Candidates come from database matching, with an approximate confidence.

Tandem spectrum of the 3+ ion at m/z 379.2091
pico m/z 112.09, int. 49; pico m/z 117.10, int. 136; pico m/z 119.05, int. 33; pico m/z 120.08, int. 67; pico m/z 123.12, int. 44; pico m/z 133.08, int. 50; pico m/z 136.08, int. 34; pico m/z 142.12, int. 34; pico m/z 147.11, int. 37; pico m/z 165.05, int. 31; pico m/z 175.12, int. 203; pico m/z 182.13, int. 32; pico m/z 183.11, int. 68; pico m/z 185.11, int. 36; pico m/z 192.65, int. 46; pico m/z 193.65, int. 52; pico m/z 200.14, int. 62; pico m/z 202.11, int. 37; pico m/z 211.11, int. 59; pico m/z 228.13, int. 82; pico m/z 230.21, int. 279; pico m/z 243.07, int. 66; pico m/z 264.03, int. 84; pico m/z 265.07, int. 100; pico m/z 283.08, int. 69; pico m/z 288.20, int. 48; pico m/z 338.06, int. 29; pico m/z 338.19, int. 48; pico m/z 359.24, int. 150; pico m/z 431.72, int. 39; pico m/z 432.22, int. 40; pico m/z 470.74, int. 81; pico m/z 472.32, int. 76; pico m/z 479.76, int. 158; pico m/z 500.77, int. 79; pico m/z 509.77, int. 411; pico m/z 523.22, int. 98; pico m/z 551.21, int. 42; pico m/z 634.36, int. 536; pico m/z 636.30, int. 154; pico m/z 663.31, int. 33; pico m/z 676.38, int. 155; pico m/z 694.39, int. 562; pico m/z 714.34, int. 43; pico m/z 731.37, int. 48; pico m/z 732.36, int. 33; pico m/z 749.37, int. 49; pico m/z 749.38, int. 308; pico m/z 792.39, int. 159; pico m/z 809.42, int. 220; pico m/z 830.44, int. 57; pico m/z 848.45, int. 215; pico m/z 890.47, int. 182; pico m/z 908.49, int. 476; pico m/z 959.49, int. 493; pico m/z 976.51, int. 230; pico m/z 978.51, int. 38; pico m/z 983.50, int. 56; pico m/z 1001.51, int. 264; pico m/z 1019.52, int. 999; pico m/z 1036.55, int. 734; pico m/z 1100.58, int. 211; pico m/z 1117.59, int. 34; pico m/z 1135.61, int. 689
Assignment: VQVDAILALR + a calcium ion in place of two protons (+37.947 Da) (site open)
Confidence: probable
Precursor neutral mass: 1134.605 Da
Fragment ions: 1019.52: y9-17 | 1036.55: y9 | 1135.61: parent | 908.49: y8 | 509.77: y9-18(2+) | 809.42: y7 | 175.12: y1 | 890.47: y8-18 | 792.39: y7-17 | 359.24: y3 | 523.22: a5 | 228.13: b2 | 472.32: y4 | 200.14: a2 | 211.11: b2-17 | 112.09: imm(R-17) | 288.20: y2 | 551.21: b5

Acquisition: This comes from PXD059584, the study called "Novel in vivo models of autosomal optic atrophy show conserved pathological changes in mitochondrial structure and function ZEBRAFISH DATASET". This one is from Danio rerio. Recorded for this sample: material: larval heads. Enzyme used for proteolysis: trypsin. Measured on Q Exactive. Where isotope peaks gave a fragment's charge, it was converted to its singly charged m/z.